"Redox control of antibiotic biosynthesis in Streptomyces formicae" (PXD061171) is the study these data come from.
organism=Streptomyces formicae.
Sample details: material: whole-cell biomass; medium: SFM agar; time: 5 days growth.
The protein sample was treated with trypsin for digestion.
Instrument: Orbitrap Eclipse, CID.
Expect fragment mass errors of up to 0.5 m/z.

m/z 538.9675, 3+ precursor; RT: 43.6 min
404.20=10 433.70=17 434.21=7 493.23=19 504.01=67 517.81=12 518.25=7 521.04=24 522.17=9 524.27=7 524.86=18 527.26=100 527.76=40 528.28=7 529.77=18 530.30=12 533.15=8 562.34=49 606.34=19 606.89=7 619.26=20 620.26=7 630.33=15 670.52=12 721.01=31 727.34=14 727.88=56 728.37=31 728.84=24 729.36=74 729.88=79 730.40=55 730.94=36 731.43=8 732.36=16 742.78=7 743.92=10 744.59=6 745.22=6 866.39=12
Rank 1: (tmtpro)-AGEGLPRPEQTR - near certain
PTMs: a TMTpro tag on the N-terminus
Chemical formula: C62[13C]7H116N20[15N]2O22
Intensity explained: 30%
Bonds covered: 7 of 11
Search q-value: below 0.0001
Order not shown by the fragments: A1-E3, P6-R7, P8-E9
Fragment matches: 404.20 y3, 493.23 b7^2+, 518.25 y9-18^2+, 527.26 y9^2+, 562.34 b3, 606.34 b9^2+, 619.26 b4, 630.33 y5, 670.52 b10^2+, 721.01 b11^2+, 732.36 b5